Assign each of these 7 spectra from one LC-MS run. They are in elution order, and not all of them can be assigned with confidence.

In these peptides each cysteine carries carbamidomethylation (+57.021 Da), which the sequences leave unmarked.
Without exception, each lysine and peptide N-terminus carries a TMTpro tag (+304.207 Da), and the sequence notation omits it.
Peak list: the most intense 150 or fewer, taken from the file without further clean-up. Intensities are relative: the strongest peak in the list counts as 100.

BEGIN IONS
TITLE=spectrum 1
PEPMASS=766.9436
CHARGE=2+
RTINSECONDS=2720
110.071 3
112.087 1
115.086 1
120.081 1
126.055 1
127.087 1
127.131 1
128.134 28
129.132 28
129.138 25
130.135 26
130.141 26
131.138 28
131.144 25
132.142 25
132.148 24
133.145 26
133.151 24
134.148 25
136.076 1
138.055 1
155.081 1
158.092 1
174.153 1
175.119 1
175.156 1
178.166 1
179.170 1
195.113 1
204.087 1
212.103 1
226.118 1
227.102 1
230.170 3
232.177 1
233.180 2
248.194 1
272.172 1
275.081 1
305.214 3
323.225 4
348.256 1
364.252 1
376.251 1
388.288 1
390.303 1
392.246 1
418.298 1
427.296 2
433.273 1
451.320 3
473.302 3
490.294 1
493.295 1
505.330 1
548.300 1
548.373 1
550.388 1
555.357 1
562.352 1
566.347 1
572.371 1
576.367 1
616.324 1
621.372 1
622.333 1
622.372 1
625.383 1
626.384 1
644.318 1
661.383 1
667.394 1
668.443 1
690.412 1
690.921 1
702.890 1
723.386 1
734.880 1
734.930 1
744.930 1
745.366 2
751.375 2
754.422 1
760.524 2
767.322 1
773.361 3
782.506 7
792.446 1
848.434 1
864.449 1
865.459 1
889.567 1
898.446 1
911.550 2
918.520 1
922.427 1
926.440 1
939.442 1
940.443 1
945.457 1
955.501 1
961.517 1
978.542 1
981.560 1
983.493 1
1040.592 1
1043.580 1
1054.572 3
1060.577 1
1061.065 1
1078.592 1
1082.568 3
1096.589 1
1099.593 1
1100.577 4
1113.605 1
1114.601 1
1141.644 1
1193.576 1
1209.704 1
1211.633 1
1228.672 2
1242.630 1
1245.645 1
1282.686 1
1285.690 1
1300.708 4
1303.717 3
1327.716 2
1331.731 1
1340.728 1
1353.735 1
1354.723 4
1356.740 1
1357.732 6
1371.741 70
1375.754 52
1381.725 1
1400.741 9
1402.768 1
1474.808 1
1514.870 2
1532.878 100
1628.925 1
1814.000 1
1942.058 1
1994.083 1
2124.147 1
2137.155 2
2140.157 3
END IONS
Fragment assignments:
- reporter, 127.131
- reporter, 128.134
- reporter, 129.132
- reporter, 129.138
- reporter, 130.135
- reporter, 130.141
- reporter, 131.138
- reporter, 131.144
- reporter, 132.142
- reporter, 132.148
- reporter, 133.145
- reporter, 133.151
- reporter, 134.148
- whole tag, 305.214
- a1, 364.252
- b1, 392.246
- y1, 451.320
- b2, 493.295
- y2, 550.388
- b3, 622.333
- a4, 745.366
- y4, 760.524
- b4, 773.361
- y5, 911.550
- a6, 955.501
- b6, 983.493
- y6, 1040.592
- a7, 1054.572
- b7, 1082.568
- y7, 1141.644
- prec, 1532.878
Matches:
#1 STEEPIVK + a sodium ion in place of a proton (+21.982 Da) (site open) [0.40]
Observed mass: 1531.873 Da

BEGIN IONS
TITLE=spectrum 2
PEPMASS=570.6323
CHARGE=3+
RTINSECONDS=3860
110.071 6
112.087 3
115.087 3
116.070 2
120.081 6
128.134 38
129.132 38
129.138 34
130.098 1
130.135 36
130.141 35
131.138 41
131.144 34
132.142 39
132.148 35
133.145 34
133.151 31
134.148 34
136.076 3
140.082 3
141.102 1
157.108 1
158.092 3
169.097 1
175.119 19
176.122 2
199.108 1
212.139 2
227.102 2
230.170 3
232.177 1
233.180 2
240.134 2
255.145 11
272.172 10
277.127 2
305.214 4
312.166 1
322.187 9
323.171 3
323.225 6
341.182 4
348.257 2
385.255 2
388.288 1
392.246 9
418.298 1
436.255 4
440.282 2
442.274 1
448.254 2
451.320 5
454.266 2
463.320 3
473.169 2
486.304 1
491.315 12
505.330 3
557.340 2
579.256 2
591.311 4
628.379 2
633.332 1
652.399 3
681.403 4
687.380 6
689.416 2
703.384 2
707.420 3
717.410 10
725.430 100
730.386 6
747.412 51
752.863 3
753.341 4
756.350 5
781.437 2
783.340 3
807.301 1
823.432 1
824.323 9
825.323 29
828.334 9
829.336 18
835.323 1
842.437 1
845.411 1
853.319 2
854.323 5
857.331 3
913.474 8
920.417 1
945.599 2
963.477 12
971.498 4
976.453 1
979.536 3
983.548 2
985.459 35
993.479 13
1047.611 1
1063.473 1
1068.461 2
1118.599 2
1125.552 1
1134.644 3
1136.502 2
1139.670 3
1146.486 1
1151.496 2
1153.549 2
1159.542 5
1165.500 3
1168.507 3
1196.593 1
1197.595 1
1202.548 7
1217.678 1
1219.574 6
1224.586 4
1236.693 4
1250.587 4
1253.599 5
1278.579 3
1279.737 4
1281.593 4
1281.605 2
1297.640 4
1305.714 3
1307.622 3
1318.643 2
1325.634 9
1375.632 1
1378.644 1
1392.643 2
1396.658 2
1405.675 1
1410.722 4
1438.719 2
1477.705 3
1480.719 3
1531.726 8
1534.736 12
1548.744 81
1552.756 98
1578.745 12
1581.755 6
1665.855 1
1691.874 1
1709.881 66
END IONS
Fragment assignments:
- Imm-R-NH3, 112.087
- reporter, 128.134
- reporter, 129.132
- reporter, 129.138
- reporter, 130.135
- reporter, 130.141
- reporter, 131.138
- reporter, 131.144
- reporter, 132.142
- reporter, 132.148
- reporter, 133.145
- reporter, 133.151
- reporter, 134.148
- y1-H2O, 157.108
- y1-NH3, 158.092
- y1, 175.119
- y1 iso1, 176.122
- internal PAA, 240.134
- y2-NH3, 255.145
- y2, 272.172
- whole tag, 305.214
- internal PAAT, 341.182
- y3, 385.255
- b1, 392.246
- internal PAATI, 454.266
- a2, 463.320
- y4, 486.304
- b2, 491.315
- y5, 557.340
- y6, 628.379
- a4, 689.416
- y7-H2O, 707.420
- b4, 717.410
- y7, 725.430
- y8-NH3, 845.411
- y9-NH3, 976.453
- b6, 985.459
- y9, 993.479
- a8, 1125.552
- b8, 1153.549
- a9, 1196.593
- a9 iso1, 1197.595
- y11-NH3, 1202.548
- y11, 1219.574
- b9, 1224.586
- a10, 1297.640
- b10-H2O, 1307.622
- y12, 1318.643
- b10, 1325.634
- a11, 1410.722
- b11, 1438.719
- prec, 1709.881
Matches:
#1 SVPEMDPAATIPR plus a sodium ion in place of a proton (+21.982 Da), site not determined [0.90]
Observed mass: 1708.875 Da

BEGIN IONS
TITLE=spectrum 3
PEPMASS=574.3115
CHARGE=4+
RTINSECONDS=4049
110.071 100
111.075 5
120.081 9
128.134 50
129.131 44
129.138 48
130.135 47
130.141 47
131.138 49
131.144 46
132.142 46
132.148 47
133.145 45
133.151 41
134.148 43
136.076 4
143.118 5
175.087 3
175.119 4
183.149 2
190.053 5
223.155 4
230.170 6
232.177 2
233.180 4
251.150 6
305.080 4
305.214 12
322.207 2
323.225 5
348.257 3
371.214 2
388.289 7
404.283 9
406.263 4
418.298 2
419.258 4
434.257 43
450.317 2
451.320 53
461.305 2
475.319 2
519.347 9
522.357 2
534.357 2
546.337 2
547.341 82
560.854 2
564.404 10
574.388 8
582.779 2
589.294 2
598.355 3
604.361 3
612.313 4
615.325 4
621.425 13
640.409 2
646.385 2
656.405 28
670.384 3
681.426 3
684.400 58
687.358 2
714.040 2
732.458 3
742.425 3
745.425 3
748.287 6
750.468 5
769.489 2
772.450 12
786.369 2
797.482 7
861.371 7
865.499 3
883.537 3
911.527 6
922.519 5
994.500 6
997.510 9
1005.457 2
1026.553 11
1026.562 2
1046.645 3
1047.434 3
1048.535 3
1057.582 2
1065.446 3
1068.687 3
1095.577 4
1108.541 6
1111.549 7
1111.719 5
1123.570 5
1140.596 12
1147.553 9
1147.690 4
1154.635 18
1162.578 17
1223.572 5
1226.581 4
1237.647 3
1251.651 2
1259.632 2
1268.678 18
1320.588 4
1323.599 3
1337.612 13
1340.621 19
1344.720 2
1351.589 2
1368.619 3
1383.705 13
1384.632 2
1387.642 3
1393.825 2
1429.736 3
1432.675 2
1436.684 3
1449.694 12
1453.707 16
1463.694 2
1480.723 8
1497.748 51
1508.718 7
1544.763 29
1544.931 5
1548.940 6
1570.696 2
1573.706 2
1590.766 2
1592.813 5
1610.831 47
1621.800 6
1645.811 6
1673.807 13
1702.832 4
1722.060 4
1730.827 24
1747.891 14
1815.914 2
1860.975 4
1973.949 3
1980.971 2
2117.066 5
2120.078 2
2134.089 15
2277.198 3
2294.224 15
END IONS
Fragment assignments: no ion series assigned
Matches: none found
Observed mass: 2293.217 Da

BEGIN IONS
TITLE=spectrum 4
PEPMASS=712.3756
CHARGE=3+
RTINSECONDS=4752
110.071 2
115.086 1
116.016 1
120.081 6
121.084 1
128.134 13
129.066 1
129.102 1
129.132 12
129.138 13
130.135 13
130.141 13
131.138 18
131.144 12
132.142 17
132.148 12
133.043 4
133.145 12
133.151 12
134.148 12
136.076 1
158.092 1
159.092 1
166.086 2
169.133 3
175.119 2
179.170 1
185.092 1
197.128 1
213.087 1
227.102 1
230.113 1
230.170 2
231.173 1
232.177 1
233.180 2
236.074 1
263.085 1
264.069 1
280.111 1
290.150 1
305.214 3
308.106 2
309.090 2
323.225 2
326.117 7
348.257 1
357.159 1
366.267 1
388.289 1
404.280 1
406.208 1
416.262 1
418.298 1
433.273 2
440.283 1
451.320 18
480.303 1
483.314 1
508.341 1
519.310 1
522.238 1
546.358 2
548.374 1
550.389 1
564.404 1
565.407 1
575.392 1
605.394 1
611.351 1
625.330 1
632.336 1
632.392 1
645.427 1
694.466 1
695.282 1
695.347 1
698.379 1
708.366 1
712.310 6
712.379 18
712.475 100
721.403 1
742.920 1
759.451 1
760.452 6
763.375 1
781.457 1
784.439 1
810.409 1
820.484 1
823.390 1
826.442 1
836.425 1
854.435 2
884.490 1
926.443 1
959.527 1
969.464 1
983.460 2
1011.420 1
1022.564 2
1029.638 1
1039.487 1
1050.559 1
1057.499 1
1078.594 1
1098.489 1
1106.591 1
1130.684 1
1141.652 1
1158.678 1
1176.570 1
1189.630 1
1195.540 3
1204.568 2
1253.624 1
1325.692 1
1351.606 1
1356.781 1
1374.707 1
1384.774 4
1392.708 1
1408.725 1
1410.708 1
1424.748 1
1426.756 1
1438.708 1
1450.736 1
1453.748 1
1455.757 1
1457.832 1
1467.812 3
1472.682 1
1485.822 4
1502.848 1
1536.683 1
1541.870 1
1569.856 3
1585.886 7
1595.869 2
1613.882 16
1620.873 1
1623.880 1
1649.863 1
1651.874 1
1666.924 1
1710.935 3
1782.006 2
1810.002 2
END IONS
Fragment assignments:
- Imm-F, 120.081
- Imm-F iso1, 121.084
- reporter, 128.134
- reporter, 129.132
- reporter, 129.138
- reporter, 130.135
- reporter, 130.141
- reporter, 131.138
- reporter, 131.144
- reporter, 132.142
- reporter, 132.148
- Imm-C(cam), 133.043
- reporter, 133.145
- reporter, 133.151
- reporter, 134.148
- y1, 166.086
- whole tag, 305.214
- y2-H2O, 308.106
- y2, 326.117
- internal PVC, 357.159
- b1, 433.273
- y4, 522.238
- b2, 546.358
- b3, 645.427
- prec+++, 712.379
- b4, 760.452
- b6, 1029.638
- a7, 1130.684
- b7-NH3, 1141.652
- b7, 1158.678
- a9, 1356.781
- b9, 1384.774
- a10, 1457.832
- b10-H2O, 1467.812
- y12-H2O, 1472.682
- b10, 1485.822
- a11, 1585.886
- b11-H2O, 1595.869
- b11, 1613.882
- b12, 1710.935
- a13, 1782.006
- b13, 1810.002
Matches:
#1 QLVDIREPETQPVCF [0.99]
Molecular formula: C88[13C]7H152N22[15N]2O29S
Observed mass: 2134.105 Da
Order not fixed by the main ion series: I5-R6, P8-E9

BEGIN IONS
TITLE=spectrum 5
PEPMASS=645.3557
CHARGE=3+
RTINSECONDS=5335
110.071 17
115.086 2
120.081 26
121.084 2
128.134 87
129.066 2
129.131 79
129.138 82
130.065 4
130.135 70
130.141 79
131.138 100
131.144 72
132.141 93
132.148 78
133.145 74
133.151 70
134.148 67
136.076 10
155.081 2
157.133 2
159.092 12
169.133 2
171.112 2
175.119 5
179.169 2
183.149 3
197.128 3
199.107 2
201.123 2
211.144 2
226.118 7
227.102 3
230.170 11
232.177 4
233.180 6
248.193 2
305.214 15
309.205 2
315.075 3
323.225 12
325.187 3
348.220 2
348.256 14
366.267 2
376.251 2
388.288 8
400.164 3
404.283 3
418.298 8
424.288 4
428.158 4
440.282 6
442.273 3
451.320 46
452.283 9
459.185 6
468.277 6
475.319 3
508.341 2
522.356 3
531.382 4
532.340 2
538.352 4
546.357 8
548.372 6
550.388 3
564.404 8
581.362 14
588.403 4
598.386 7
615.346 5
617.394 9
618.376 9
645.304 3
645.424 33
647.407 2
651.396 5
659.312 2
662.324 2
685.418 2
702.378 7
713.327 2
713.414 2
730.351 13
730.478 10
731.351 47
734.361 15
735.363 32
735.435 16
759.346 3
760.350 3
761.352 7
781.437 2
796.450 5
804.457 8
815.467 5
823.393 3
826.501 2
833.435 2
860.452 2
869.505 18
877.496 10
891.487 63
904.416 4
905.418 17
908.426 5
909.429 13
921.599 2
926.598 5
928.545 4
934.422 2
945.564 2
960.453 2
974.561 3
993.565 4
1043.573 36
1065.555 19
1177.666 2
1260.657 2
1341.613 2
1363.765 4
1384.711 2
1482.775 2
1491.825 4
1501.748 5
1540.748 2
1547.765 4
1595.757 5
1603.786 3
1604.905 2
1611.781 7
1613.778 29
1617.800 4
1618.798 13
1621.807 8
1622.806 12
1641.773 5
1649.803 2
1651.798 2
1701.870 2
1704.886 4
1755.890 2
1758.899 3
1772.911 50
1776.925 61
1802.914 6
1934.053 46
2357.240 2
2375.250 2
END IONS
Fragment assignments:
- Imm-F, 120.081
- Imm-F iso1, 121.084
- reporter, 128.134
- reporter, 129.131
- reporter, 129.138
- reporter, 130.135
- reporter, 130.141
- reporter, 131.138
- reporter, 131.144
- reporter, 132.141
- reporter, 132.148
- reporter, 133.145
- reporter, 133.151
- reporter, 134.148
- Imm-Y, 136.076
- whole tag, 305.214
- a1, 424.288
- y1, 451.320
- b1, 452.283
- y2, 522.356
- b2, 615.346
- y3, 685.418
- b3, 702.378
- b4, 815.467
- y5, 869.505
- b5, 928.545
- b6, 1065.555
- y10, 1482.775
- prec, 1934.053
Matches:
#1 FYSLLDPSYAK + a sodium ion in place of a proton (+21.982 Da) (site open) [0.75]
Observed mass: 1933.045 Da

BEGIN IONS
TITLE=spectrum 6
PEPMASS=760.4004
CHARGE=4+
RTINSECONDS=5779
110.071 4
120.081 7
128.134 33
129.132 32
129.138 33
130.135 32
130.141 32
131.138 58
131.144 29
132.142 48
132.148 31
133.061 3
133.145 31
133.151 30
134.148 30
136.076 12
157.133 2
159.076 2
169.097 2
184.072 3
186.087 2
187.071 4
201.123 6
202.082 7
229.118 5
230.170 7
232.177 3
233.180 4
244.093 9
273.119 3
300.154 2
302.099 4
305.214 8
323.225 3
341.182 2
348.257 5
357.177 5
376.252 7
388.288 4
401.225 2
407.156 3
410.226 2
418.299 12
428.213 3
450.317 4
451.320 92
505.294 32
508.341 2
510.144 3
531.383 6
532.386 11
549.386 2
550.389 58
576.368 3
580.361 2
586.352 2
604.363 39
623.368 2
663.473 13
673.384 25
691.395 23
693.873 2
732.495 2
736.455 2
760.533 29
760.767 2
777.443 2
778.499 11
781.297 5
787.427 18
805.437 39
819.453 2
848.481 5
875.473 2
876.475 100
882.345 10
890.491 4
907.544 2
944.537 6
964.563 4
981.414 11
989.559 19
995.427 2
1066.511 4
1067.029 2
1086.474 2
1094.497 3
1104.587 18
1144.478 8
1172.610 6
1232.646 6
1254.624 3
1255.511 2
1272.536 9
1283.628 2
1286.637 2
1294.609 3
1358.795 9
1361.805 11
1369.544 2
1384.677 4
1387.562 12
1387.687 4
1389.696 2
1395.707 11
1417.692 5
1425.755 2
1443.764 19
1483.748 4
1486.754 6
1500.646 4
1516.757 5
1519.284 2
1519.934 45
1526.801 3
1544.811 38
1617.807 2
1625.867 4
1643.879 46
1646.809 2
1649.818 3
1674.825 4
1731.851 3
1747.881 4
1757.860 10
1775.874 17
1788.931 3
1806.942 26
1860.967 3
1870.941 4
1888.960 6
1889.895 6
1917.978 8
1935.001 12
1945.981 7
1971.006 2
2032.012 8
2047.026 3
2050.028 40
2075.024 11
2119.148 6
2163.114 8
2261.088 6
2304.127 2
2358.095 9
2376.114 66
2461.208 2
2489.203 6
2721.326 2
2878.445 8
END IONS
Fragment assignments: no ion series assigned
Matches: no reliable match
Observed mass: 3037.572 Da

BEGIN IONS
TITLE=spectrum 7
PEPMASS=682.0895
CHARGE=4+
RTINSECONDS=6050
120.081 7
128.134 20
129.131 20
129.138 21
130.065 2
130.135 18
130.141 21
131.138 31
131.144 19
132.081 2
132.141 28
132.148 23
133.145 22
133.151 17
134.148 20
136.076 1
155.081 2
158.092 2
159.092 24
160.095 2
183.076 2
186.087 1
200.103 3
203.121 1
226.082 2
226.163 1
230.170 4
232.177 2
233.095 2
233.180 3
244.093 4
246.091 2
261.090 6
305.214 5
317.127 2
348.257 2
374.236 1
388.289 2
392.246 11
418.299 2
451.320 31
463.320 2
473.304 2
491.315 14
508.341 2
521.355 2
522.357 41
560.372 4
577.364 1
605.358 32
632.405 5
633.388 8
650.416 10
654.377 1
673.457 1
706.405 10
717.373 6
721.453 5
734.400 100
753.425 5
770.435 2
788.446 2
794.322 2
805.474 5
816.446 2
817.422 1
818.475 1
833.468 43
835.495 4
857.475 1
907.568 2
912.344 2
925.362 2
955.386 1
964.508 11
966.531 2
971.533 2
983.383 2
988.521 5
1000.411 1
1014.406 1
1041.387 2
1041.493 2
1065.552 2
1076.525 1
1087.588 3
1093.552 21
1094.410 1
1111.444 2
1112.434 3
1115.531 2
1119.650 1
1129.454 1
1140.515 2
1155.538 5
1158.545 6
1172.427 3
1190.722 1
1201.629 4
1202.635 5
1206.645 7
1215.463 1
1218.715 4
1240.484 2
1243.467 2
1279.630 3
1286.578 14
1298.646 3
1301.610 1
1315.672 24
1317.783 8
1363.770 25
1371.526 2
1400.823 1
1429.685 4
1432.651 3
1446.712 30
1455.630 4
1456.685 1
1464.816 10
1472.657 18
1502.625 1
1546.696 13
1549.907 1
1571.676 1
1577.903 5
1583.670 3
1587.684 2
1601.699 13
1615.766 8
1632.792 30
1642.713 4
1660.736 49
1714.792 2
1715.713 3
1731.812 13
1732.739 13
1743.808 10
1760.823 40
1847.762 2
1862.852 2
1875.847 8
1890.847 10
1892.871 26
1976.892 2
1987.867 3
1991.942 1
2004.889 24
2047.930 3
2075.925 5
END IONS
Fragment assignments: no ion series assigned
Matches: none found
Observed mass: 2724.329 Da

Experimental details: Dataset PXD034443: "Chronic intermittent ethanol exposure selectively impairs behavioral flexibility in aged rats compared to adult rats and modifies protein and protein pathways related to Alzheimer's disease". The sample originates from Rattus norvegicus. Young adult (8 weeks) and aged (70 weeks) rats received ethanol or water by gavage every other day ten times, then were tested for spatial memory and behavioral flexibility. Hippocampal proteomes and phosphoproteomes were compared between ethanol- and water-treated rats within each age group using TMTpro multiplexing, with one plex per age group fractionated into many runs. The sample: material: hippocampus; time: aged (70 weeks old at start); tmt mix: ethanol gavage and water gavage rats; fraction: 19. The digest was prepared with trypsin. MS/MS acquired on Q Exactive HF.